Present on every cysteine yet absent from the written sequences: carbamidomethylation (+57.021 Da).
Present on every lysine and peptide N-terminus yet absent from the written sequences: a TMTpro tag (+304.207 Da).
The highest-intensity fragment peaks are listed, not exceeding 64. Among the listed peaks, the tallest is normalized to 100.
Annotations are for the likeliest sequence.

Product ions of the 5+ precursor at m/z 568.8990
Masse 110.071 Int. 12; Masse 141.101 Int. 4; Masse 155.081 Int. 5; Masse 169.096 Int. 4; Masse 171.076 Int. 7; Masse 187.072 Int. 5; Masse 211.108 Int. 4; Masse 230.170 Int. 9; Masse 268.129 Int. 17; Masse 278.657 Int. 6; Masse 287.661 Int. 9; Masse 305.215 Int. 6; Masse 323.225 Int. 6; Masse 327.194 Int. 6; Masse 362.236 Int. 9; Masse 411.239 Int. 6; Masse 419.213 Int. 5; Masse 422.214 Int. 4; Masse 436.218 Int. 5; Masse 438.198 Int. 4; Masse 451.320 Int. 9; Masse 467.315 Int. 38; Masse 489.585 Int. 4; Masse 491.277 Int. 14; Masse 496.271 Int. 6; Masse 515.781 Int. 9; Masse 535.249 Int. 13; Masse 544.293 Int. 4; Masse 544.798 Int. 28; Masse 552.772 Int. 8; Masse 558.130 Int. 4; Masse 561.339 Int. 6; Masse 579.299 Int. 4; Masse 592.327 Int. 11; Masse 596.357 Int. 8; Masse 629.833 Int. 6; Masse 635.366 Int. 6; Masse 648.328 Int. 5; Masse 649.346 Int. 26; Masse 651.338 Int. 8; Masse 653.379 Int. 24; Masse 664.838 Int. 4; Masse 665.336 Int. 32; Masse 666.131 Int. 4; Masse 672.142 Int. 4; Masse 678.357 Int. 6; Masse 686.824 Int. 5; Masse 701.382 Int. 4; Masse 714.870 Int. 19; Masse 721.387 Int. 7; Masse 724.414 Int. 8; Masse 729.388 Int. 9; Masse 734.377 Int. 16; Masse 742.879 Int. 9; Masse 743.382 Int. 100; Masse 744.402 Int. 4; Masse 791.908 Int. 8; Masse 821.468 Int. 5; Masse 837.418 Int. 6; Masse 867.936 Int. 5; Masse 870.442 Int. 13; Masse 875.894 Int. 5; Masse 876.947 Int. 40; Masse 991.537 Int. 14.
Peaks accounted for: none
Top candidate: no reliable match
Observed mass: 2839.459 Da

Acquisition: The analysed material came from Homo sapiens. Conditions of this sample: run type: fraction series; material: spinal cord tissue; extract: high-pH reversed-phase peptide fraction; fraction: 55. Protease used: trypsin. Mass spectrometer: Orbitrap Astral. Fragmentation method: HCD.